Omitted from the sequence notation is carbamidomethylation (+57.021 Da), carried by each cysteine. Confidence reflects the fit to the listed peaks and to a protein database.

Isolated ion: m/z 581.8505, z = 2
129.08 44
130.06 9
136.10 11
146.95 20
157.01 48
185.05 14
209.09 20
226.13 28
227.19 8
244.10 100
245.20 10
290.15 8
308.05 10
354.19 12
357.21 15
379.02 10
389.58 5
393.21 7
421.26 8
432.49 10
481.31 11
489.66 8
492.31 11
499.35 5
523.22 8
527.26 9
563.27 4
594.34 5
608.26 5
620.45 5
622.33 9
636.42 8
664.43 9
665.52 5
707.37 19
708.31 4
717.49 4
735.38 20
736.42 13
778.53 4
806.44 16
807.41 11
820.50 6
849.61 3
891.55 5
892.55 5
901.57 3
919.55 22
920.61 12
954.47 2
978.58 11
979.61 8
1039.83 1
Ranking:
1) AIDKAHAVLPK [0.99]
Modifications: none
Molecular formula: C53H91N15O14
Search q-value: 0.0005
Protein's organism: Danio rerio
Order not shown by the fragments: A1-I2
Identified fragments:
129.08 44 y1-H2O
130.06 9 ?
136.10 11 ?
146.95 20 y1
157.01 48 a2
185.05 14 b2
209.09 20 ?
226.13 28 y2-H2O
227.19 8 ?
244.10 100 y2
245.20 10 ?
290.15 8 ?
308.05 10 ?
354.19 12 b7(2+)
357.21 15 y3
379.02 10 ?
389.58 5 ?
393.21 7 ?
421.26 8 ?
432.49 10 y8(2+)
481.31 11 ?
489.66 8 y9(2+)
492.31 11 ?
499.35 5 b5
523.22 8 ?
527.26 9 y5
563.27 4 ?
594.34 5 ?
608.26 5 a6
620.45 5 ?
622.33 9 ?
636.42 8 b6
664.43 9 y6
665.52 5 ?
707.37 19 b7
708.31 4 b7+i
717.49 4 y7-H2O
735.38 20 y7
736.42 13 ?
778.53 4 ?
806.44 16 b8
807.41 11 b8+i
820.50 6 ?
849.61 3 ?
891.55 5 a9
892.55 5 ?
901.57 3 b9-H2O
919.55 22 b9
920.61 12 b9+i
954.47 2 ?
978.58 11 y9
979.61 8 y9+i
1039.83 1 ?

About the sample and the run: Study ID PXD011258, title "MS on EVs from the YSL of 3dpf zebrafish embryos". Sampled organism(s): Danio rerio. Embryos dissociated with collagenase I; exosomes isolated from supernatant by ultracentrifugation; GFP-trap enrichment; nanoLC C18 100 min gradient on Orbitrap Fusion, HCD with ion trap MS2. Peptides were generated by digestion with trypsin. Instrument and fragmentation method: LTQ Orbitrap, HCD. The fragment scans are low resolution (about ±0.5 m/z).